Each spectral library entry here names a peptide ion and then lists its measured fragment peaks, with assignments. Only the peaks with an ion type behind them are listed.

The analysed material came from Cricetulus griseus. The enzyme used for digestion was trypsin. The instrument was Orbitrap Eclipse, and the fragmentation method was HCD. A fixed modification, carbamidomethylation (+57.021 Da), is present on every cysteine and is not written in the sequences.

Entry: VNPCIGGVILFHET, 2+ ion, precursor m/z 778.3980
197.092 11 b2-NH3
214.118 25 b2
230.095 24 internal PC-CO
258.090 74 internal PC
371.174 19 internal PCI
386.164 37 y3
454.173 6 b4-NH3
533.235 19 y4
584.286 18 b5
646.318 18 y5
671.843 100 y12++
759.393 21 y6
915.489 18 y8
972.516 62 y9
1085.599 44 y10
1245.630 21 y11
1342.672 45 y12
ID confidence: 99%

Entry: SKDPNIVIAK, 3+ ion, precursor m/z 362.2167
129.102 100 y1-H2O
130.086 36 y1-NH3
147.112 87 y1
200.139 13 y2-H2O
212.103 12 internal PN
216.134 16 b2
218.149 85 y2
271.631 13 b5++
331.159 34 b3
331.233 81 y3
430.300 53 y4
525.232 13 b5-NH3
542.255 58 b5
543.387 12 y5
638.318 11 b6-NH3
655.340 25 b6
ID confidence: 99%

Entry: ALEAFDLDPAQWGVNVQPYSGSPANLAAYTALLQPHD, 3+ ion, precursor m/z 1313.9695
271.104 34 y2
350.143 12 y3-H2O
368.155 100 y3
478.207 14 y4-H2O
479.191 25 y4-NH3
496.212 28 y4
609.300 17 y5
639.321 12 internal PAQWGV
647.299 20 b6
722.381 21 y6
760.381 16 b7
793.420 16 y7
857.404 12 b8-H2O
875.410 32 b8
894.468 32 y8
1043.517 51 b10
1057.534 28 y9
1099.038 13 y21-NH3++
1128.573 35 y10
1171.570 20 b11
1199.605 33 y11
1357.635 28 b12
1513.725 13 b14
1594.832 43 y15
1726.858 22 b16
1854.910 20 b17
ID confidence: 99%